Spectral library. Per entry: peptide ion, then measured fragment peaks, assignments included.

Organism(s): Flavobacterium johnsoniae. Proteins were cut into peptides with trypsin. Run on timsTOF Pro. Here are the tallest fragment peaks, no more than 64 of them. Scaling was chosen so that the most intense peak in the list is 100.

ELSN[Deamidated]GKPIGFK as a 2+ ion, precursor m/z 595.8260
210.03	4	?
215.14	8	a2
243.14	5	?
294.11	6	?
294.19	4	?
316.16	3	?
330.17	7	b3
351.20	10	y3
373.73	10	y7++
383.15	6	?
389.25	4	?
409.18	10	?
431.24	7	y8++
444.14	5	?
450.72	5	?
464.29	4	y4
475.27	6	?
481.71	12	?
487.27	8	?
502.21	8	b5
519.28	6	?
530.77	9	?
531.30	14	y10++
543.33	7	?
555.86	4	?
561.34	41	y5
564.20	3	?
585.25	6	?
589.79	3	?
617.37	9	?
634.28	9	?
639.08	6	?
672.36	4	?
715.37	6	?
746.46	11	y7
755.39	5	?
764.37	6	?
776.49	4	?
822.45	8	?
861.50	6	?
872.50	4	?
877.48	8	?
900.42	21	?
932.52	3	?
946.31	5	?
946.43	6	?
948.51	42	y9
993.42	5	?
994.52	12	?
995.48	1	?
1005.53	5	?
1009.51	8	?
1062.60	7	?
1088.34	5	?
1128.59	13	?
1172.63	59	?
1190.61	100	?
1192.67	28	?
Certainty: secure

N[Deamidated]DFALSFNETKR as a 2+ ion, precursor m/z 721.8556
239.15	2	?
297.09	2	?
327.13	3	?
330.67	1	?
343.21	2	?
349.15	3	?
360.12	3	b3-H2O
362.13	5	?
378.13	26	b3
403.17	4	?
415.18	2	?
431.16	1	b4-H2O
441.16	4	?
446.19	2	?
446.71	6	?
449.17	16	b4
451.18	3	?
491.18	3	?
500.18	3	?
504.71	2	?
520.20	1	?
524.78	3	y9-NH3++
562.26	9	b5
568.28	2	?
601.36	3	?
606.83	1	y10++
607.34	5	?
637.32	2	?
647.34	18	y5
655.41	2	?
657.37	3	?
664.29	5	?
665.34	2	?
666.27	1	?
673.24	3	?
690.39	4	?
697.83	2	?
713.36	5	?
723.87	2	?
760.32	2	?
776.41	2	y6-H2O
794.41	28	y6
800.42	3	?
831.42	3	?
839.44	2	?
847.41	2	?
863.30	4	?
871.42	2	?
874.41	2	?
877.58	5	?
881.45	62	y7
889.95	3	?
892.38	3	b8-H2O
897.46	2	?
903.36	4	?
994.53	42	y8
1050.52	2	?
1065.56	38	y9
1218.62	3	?
1328.67	6	?
1442.70	100	precursor
1592.27	4	?
Certainty: secure